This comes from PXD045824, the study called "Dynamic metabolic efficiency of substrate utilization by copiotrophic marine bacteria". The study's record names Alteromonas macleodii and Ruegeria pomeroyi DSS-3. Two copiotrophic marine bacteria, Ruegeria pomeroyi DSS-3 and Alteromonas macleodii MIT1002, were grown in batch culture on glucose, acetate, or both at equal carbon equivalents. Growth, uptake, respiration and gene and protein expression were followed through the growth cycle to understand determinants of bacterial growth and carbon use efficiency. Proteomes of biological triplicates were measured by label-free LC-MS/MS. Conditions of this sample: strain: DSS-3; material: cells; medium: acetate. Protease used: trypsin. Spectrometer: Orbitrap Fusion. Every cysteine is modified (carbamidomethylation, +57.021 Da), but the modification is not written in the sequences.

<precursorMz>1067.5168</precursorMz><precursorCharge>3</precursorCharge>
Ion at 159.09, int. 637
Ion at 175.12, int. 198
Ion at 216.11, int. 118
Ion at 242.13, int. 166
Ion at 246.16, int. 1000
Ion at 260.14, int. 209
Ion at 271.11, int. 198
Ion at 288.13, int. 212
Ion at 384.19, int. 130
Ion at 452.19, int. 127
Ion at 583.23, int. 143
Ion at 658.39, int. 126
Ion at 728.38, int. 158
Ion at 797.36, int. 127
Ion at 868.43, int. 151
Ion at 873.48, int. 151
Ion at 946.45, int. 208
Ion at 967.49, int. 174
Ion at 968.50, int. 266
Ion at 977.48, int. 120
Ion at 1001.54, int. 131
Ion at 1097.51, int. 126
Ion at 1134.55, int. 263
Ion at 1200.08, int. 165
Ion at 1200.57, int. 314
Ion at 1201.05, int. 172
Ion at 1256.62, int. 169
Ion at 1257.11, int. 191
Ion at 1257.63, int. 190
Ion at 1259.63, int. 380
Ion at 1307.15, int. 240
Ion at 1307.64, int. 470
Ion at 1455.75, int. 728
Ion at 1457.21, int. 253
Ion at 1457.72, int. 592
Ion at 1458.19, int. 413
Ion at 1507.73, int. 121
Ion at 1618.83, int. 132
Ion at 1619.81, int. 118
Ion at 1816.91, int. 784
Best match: WTGGSVTLMGDAAHPTYPVGSNGASQAILDAR - 99%
PTMs: none | Error: -2.2 ppm | Matched intensity: 61% | Species: Ruegeria pomeroyi | Neutral mass: 3199.529 Da
Annotation:
159.09,imm. W
175.12,y1
246.16,y2
260.14,a2
288.13,b2
658.39,y6
728.38,y15^2+
873.48,y8
968.50,y19-18^2+
977.48,y19^2+
1001.54,y10
1134.55,y23^2+
1200.08,y24^2+
1256.62,y25^2+
1259.63,y13
1307.15,y26^2+
1455.75,y15
1457.21,y30^2+
1507.73,y31^2+
1618.83,y16
1816.91,y18